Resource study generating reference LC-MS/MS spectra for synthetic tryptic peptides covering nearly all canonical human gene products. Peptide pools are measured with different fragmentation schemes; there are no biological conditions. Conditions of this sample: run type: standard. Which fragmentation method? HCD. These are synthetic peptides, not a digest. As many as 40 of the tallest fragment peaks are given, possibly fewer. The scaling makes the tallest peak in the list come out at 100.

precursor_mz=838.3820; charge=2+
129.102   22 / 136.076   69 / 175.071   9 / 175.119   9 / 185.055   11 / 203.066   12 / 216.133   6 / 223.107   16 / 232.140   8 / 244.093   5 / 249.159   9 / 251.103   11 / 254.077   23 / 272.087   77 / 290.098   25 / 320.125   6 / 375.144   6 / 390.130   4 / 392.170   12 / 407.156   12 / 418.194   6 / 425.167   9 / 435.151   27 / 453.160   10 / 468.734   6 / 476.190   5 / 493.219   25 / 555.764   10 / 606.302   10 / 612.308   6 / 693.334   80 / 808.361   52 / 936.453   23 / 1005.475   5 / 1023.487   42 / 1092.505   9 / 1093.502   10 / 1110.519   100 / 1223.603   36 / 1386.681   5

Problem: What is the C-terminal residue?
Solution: Residue: arginine (R).

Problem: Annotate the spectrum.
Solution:
1110.519 y10
693.334 y6
272.087 b3-H2O
136.076 imm. Y
808.361 y7
1023.487 y9
1223.603 y11
435.151 b4-H2O
290.098 b3
493.219 y4
936.453 y8
223.107 internal-SY-CO
203.066 b2
392.170 y3
185.055 b2-H2O
251.103 internal-SY
555.764 y10 2+
606.302 y5
453.160 b4
1093.502 y10-NH3
425.167 a4
1092.505 y10-H2O
175.071 a2
175.119 y1
232.140 y2
612.308 y11 2+
216.133 internal-SK
375.144 y3-NH3
418.194 internal-SSKD
468.734 y8 2+
476.190 y4-NH3
1005.475 y9-H2O

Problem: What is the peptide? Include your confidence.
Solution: DSSYLSSKDSITC[Carbamidomethyl]GR (confidence 99%)

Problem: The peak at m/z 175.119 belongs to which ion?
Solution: The peak at m/z 175.119 belongs to y1, i.e. the last residue (R), charge 1+.